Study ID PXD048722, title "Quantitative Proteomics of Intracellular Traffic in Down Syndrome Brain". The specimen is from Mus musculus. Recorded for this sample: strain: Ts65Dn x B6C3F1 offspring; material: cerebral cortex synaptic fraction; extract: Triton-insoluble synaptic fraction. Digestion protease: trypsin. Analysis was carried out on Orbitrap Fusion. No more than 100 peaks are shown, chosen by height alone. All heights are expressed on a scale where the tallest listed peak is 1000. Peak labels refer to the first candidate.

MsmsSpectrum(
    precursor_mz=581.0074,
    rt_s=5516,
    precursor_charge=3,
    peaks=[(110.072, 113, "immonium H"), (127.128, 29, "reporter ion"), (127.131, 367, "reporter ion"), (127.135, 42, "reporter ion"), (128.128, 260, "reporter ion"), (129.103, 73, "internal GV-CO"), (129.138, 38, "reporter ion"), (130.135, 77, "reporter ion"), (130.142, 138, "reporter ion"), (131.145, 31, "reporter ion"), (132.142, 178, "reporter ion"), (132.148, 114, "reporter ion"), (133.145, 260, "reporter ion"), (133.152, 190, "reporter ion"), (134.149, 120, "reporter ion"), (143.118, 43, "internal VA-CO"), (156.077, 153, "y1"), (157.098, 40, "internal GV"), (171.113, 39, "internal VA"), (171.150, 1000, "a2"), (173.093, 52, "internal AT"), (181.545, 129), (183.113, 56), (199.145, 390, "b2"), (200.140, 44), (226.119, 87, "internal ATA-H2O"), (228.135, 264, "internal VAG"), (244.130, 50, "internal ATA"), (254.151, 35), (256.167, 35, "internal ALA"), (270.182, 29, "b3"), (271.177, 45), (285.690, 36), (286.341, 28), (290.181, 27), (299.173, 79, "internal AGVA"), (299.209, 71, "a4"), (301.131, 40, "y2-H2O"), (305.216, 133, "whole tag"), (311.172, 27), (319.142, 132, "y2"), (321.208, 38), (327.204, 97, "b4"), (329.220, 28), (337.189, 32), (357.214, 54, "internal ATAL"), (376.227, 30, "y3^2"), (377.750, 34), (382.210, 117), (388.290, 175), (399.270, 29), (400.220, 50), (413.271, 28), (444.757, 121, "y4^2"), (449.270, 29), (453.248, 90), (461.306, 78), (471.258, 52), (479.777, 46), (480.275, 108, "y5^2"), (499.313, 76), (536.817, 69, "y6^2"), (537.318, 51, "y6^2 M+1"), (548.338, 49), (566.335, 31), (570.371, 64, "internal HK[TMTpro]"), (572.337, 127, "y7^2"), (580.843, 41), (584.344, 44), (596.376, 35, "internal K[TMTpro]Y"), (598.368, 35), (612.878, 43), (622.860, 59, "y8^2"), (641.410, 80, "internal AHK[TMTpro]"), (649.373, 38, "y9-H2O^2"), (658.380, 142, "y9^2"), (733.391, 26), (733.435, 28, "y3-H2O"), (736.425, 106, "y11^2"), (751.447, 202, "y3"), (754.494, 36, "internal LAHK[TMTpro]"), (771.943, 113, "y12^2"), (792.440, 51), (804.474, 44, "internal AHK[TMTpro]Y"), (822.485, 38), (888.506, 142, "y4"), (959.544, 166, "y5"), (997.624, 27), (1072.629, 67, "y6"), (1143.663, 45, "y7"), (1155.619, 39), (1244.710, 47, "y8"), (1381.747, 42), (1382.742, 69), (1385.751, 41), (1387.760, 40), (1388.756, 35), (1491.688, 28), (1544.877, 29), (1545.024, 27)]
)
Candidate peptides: {"VVAGVATALAHK[TMTpro]YH": "very high, 99%"}
Modified residues: a TMTpro tag on K12; Precursor mass error: -0.2 ppm; Matched intensity: 77%; Bonds covered: 12 of 13; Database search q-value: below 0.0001